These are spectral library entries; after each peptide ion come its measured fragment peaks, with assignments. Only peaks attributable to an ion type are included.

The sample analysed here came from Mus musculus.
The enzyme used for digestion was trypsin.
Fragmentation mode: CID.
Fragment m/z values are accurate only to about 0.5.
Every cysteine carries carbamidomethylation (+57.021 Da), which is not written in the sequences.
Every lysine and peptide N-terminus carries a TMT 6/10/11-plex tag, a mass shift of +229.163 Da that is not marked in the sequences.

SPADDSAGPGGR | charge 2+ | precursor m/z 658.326
m=317.3 h=0.24 (b1),
m=369.2 h=0.05 (y4-NH3),
m=426.3 h=0.05 (y5-NH3),
m=443.2 h=0.04 (y5),
m=485.3 h=0.03 (b3),
m=500.2 h=0.02 (y11++),
m=514.3 h=0.03 (y6),
m=600.3 h=0.61 (b4),
m=601.2 h=1.00 (y7),
m=602.2 h=0.09 (y7 13C),
m=649.3 h=0.45 (p-H2O++),
m=715.2 h=0.84 (b5),
m=716.3 h=0.65 (y8),
m=802.3 h=0.05 (b6),
m=831.2 h=0.03 (y9),
m=873.3 h=0.10 (b7),
m=902.3 h=0.02 (y10),
m=930.3 h=0.13 (b8),
m=999.5 h=0.57 (y11),
m=1141.5 h=0.03 (b11)
Estimated probability: 99%

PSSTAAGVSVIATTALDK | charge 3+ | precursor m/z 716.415
m=376.2 h=0.12 (y1),
m=491.1 h=0.30 (y2),
m=492.2 h=0.05 (y2 13C),
m=534.8 h=0.07 (b10-H2O++),
m=586.2 h=0.02 (y3-H2O),
m=600.2 h=0.07 (b11++),
m=604.2 h=0.30 (y3),
m=605.2 h=0.04 (y3 13C),
m=635.8 h=0.15 (b12++),
m=675.2 h=0.14 (y4),
m=676.1 h=0.02 (y4 13C),
m=677.2 h=0.04 (b13-H2O++),
m=686.2 h=0.22 (b13++),
m=710.2 h=0.06 (p-H2O+++),
m=727.9 h=0.26 (b14-H2O++),
m=763.4 h=1.00 (b15-H2O++),
m=772.4 h=0.11 (b15++),
m=776.2 h=0.04 (y5),
m=828.9 h=0.62 (b16++),
m=886.4 h=0.02 (b17++),
m=900.1 h=0.05 (b8),
m=901.3 h=0.02 (b8 13C),
m=948.2 h=0.02 (y7),
m=1086.2 h=0.02 (b10)
Estimated probability: 99%

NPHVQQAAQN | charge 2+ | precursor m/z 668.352
m=243.3 h=0.03 (y2-H2O),
m=261.2 h=0.03 (y2),
m=332.3 h=0.02 (y3),
m=344.3 h=0.08 (b1),
m=403.2 h=0.04 (y4),
m=467.3 h=0.09 (b6++),
m=502.9 h=0.27 (b7++),
m=531.3 h=0.04 (y5),
m=538.4 h=0.31 (b8++),
m=578.3 h=0.09 (b3),
m=602.4 h=1.00 (b9++),
m=659.8 h=0.92 (p-H2O++),
m=677.5 h=0.19 (b4),
m=758.3 h=0.03 (y7),
m=805.4 h=0.11 (b5),
m=933.5 h=0.09 (b6),
m=992.5 h=0.08 (y9),
m=1004.6 h=0.10 (b7),
m=1075.7 h=0.19 (b8)
Estimated probability: 99%

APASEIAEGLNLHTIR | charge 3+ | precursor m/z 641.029
m=389.2 h=0.11 (y3),
m=435.3 h=0.12 (b7++),
m=462.2 h=0.08 (y8++),
m=526.3 h=0.23 (y4),
m=528.2 h=0.16 (b9++ or a4),
m=562.3 h=0.11 (y10++),
m=635.1 h=1.00 (p-H2O+++),
m=685.2 h=0.32 (b5),
m=698.4 h=0.20 (b12++),
m=753.2 h=0.23 (y6),
m=766.9 h=0.18 (b13++),
m=798.2 h=0.14 (b6),
m=817.1 h=0.08 (b14++),
m=865.0 h=0.07 (b15-H2O++),
m=869.3 h=0.09 (b7),
m=873.8 h=0.09 (b15++),
m=923.4 h=0.19 (y8),
m=1052.4 h=0.07 (y9),
m=1123.4 h=0.07 (y10)
Estimated probability: 99%